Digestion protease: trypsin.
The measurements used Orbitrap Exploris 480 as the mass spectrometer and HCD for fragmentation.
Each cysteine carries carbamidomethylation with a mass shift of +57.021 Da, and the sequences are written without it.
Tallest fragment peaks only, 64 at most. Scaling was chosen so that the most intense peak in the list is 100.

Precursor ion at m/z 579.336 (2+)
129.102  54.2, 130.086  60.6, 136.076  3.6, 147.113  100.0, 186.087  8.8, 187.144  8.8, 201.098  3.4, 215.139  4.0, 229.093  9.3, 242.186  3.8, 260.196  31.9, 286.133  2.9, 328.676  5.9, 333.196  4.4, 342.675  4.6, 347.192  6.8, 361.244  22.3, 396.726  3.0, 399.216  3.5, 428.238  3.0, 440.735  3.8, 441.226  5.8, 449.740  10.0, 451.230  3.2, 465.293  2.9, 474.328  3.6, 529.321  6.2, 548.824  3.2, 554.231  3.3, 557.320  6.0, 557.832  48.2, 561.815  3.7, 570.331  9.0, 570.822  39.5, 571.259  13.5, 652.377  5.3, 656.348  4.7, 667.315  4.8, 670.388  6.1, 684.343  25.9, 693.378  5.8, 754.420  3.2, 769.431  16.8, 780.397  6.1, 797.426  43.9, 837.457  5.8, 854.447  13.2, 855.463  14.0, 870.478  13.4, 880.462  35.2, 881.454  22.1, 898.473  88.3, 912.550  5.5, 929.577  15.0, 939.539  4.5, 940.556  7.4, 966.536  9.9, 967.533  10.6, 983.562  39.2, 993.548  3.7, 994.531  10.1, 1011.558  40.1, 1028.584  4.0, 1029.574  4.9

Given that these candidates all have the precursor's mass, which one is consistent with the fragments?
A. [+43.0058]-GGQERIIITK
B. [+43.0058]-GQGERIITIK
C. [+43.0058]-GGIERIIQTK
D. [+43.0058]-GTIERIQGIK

B: [+43.0058]-GQGERIITIK.

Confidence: 90%
Assigned peaks: 129.102 y1-H2O, 130.086 y1-NH3, 147.113 y1, 186.087 int(QG), 187.144 int(IT-CO), 201.098 a2, 215.139 int(IT), 229.093 b2, 242.186 y2-H2O, 260.196 y2, 286.133 b5(2+), 342.675 b6(2+), 361.244 y3, 399.216 b7(2+), 440.735 b8-H2O(2+), 441.226 b8-NH3(2+), 449.740 b8(2+), 465.293 y8(2+), 474.328 y4, 529.321 y9(2+), 554.231 b5-NH3, 570.331 prec-H2O(2+), 570.822 prec-NH3(2+), 571.259 b5, 656.348 a6, 667.315 b6-NH3, 684.343 b6, 769.431 a7, 780.397 b7-NH3, 797.426 b7, 870.478 a8, 880.462 b8-H2O, 881.454 b8-NH3, 898.473 b8, 912.550 y8-NH3, 929.577 y8, 983.562 a9, 993.548 b9-H2O, 994.531 b9-NH3, 1011.558 b9